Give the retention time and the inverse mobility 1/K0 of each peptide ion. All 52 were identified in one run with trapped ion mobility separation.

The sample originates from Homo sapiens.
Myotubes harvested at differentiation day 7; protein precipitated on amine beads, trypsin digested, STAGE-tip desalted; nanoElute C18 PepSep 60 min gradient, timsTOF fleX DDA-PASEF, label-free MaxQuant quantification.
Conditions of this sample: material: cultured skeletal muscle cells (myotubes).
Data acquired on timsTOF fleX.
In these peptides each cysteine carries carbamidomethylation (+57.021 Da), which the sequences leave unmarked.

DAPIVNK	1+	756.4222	9.5	1.147
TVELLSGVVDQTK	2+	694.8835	31.5	0.924
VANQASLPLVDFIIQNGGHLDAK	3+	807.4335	52.7	0.959
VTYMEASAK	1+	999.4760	10.8	1.276
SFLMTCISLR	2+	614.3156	38.0	0.856
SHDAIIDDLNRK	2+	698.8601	14.6	0.927
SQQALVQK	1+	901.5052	7.7	1.267
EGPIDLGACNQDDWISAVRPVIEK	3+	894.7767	44.4	0.993
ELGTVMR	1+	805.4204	13.4	1.195
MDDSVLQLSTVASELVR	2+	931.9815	54.3	1.033
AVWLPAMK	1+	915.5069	30.0	1.272
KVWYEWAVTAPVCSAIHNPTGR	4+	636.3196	35.3	0.864
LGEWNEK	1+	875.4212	12.3	1.247
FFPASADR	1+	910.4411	16.4	1.272
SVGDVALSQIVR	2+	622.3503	31.2	0.875
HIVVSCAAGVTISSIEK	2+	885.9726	26.5	1.037
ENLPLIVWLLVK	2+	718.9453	62.1	0.913
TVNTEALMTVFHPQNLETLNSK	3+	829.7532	42.8	0.890
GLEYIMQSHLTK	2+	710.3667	25.4	0.960
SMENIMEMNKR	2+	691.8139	18.2	0.915
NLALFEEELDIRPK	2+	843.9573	38.7	1.044
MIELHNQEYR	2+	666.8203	13.8	0.907
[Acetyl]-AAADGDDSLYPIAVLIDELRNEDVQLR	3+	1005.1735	65.3	0.979
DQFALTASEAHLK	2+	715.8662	23.2	0.976
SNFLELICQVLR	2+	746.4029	61.2	0.918
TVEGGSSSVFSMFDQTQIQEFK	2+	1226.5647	47.8	1.168
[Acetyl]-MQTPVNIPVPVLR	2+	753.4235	55.0	0.932
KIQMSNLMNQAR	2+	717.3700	18.6	0.925
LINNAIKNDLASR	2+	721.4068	18.0	0.967
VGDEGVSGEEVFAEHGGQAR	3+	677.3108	18.9	0.880
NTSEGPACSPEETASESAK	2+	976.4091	10.8	1.038
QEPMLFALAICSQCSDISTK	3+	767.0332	48.3	0.936
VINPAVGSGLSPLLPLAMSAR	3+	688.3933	52.9	0.903
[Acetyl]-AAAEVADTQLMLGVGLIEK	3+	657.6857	59.6	0.862
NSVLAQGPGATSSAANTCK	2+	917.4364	14.6	1.030
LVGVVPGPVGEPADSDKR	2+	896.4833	22.9	1.045
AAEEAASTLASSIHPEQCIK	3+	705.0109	25.4	0.885
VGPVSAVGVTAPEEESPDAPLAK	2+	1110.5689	30.5	1.139
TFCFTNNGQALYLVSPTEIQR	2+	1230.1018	44.7	1.182
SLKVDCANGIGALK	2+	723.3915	20.5	0.935
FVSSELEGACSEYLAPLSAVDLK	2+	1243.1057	49.1	1.184
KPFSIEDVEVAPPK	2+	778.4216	28.1	0.971
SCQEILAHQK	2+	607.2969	8.3	0.873
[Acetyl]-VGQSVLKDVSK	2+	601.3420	11.0	0.875
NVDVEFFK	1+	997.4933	29.6	1.275
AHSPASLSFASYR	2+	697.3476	19.6	0.909
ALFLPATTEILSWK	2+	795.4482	54.2	0.959
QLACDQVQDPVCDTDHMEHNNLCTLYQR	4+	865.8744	27.2	0.932
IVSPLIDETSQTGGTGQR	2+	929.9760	24.8	1.038
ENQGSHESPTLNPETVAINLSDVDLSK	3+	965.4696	41.5	0.972
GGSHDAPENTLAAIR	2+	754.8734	16.9	0.933
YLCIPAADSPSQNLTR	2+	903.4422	28.7	1.020